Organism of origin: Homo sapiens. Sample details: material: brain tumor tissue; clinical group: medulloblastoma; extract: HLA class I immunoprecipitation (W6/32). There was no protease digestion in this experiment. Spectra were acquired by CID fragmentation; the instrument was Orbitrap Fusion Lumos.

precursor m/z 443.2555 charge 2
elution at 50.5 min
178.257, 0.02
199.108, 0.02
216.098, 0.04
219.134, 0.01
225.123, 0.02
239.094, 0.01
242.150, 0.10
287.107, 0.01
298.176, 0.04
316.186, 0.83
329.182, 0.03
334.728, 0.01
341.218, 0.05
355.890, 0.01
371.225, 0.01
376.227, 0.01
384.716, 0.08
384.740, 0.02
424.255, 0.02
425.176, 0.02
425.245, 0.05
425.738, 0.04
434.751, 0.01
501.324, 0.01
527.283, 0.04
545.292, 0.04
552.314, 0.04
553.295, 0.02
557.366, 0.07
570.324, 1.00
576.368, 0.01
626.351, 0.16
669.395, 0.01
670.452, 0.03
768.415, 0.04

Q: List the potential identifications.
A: LQVTQPTV
Estimated confidence: very high, 99%

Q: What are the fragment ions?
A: 570.324 b5, 316.186 y3, 626.351 y6-H2O, 242.150 b2, 341.218 b3, 298.176 y3-H2O, 545.292 y5, 527.283 y5-H2O, 552.314 b5-H2O, 329.182 QVT internal, 225.123 b2-NH3, 424.255 b4-H2O, 553.295 b5-NH3, 199.108 PT internal, 219.134 y2

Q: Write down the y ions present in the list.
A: y2, y3 and y5.

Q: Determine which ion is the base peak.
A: The signal at m/z 570.324 corresponds to b5, namely the first 5 residues (LQVTQ), charge 1+.

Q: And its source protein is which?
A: Small ribosomal subunit protein eS17 (RPS17, P08708), residues 117 to 124.